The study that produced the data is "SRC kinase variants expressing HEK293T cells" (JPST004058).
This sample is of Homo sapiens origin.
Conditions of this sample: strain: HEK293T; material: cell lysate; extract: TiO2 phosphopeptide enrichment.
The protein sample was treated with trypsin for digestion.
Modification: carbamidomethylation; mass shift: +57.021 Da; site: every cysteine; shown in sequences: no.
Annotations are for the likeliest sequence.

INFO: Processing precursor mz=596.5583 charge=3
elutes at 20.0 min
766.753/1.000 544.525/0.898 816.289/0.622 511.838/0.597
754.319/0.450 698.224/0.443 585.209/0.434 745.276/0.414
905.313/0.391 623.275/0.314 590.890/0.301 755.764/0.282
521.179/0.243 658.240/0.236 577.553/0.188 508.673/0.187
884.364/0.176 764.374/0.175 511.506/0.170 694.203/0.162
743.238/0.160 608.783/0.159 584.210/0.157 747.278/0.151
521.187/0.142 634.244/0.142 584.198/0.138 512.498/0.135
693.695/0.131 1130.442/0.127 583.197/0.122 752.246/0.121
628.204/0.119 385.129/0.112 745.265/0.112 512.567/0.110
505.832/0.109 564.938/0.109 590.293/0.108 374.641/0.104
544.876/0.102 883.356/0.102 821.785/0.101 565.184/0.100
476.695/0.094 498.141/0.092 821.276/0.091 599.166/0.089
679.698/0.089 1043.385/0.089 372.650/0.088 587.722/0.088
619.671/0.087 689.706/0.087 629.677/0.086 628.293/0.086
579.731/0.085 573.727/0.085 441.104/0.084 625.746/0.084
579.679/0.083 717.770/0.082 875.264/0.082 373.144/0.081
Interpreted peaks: y3 at 521.187, y4 at 658.240, y5 at 745.276, y5(2+) at 373.144, y6 at 905.313, y8(2+) at 583.197, y10(2+) at 698.224, y11(2+) at 766.753, y11(3+) at 511.506, y12(2+) at 816.289, y12(3+) at 544.525, y13(3+) at 577.553, b6 at 623.275, b7 at 754.319, b8 at 883.356, b9 at 1043.385, b10 at 1130.442, b11(2+) at 634.244, b12(2+) at 755.764, b13(2+) at 821.276, y7-18(2+) at 508.673, y10-17(2+) at 689.706, p-17(3+) at 590.890, int. CSH at 385.129, int. SHY(ph)M at 599.166
Best match: GVVHDDMECSHY(ph)MK [0.99]
PTMs: phosphorylation on Y12
Elemental formula: C70H107N20O27PS3
Calculated mass: 1786.6514 Da
Error: +0.9 ppm
Bond coverage: 12 of 13
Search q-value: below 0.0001
Protein: Methionine aminopeptidase 2 (METAP2, P50579)
Protein positions: 372-385
Precursor neutral mass: 1786.653 Da
Order not fixed by the main ion series: none